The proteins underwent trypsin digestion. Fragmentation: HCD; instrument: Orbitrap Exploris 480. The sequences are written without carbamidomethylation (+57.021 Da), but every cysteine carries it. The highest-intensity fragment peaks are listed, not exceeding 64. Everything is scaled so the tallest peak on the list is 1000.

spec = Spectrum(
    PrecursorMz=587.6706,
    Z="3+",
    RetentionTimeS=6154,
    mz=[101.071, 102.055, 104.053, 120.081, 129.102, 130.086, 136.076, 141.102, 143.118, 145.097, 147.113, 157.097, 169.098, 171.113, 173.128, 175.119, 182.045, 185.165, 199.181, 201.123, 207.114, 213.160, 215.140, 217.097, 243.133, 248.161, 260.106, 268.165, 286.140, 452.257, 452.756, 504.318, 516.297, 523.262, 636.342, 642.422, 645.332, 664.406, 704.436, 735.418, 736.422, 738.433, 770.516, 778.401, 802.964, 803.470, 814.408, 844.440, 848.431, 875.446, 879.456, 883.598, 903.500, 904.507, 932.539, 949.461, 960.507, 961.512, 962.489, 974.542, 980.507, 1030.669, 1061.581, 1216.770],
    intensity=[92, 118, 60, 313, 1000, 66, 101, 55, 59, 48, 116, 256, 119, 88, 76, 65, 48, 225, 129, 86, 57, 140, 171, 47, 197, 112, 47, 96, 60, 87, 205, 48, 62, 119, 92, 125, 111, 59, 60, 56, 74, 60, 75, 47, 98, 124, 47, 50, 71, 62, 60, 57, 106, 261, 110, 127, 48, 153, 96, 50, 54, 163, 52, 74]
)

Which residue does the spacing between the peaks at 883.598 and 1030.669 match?
A gap of 147.071 fits phenylalanine (F), residue mass 147.068.

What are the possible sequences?
GVEMQSVFLKPLAITK, 0.99

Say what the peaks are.
a2 129.10
F immonium 120.08
b2 157.10
y9 1030.67
y6 642.42
y14^2+ iso1 803.47
E immonium 102.06
y1 147.11
y2 248.16
y14^2+ 802.96
Q immonium 101.07
y7 770.52
y11 1216.77
y1-NH3 130.09
M immonium 104.05
b3 286.14
y13^2+ 738.43
y12-NH3^2+ 664.41
y8 883.60

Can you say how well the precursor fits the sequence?
The mass error is -0.4 ppm, as the calculated m/z is 587.6708.

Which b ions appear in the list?
b2 and b3.